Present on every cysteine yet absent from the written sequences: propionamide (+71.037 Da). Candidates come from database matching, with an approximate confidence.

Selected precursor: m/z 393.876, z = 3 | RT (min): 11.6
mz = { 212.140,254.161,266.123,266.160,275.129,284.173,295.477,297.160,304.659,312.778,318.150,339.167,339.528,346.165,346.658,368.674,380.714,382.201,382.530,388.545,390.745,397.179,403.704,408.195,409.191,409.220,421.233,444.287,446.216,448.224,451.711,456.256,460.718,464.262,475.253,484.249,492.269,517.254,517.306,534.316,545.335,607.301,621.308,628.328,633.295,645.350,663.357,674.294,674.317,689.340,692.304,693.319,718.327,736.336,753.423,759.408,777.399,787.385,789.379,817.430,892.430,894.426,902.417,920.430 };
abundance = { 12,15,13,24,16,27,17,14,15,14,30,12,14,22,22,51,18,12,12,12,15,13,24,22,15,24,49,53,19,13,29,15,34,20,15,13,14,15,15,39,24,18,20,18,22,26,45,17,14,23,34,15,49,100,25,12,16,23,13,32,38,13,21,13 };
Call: DHRPETPSIK
Confidence: very strong
Mods: none
Molecular formula: C50H82N16O17
Cleavages seen: 6 of 9
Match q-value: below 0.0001
Taxon: Homo sapiens
Assignments:
b6	736.34
y4	444.29
b6^2+	368.67
b6-H2O	718.33
a8	892.43
b8^2+	460.72
b5^2+	318.15
b8-H2O^2+	451.71
y7-H2O	753.42
y5	545.34
b7-H2O^2+	408.20
b8-H2O	902.42
y8^2+	464.26
b3	409.19
b9^2+	517.25
b8	920.43

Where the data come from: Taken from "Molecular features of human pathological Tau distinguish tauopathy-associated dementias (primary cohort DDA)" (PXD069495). This sample is of Homo sapiens origin. Recorded for this sample: material: cerebral cortex; clinical group: chronic traumatic encephalopathy; extract: sarkosyl-insoluble fraction. Digested with trypsin. The spectra were recorded on timsTOF Pro.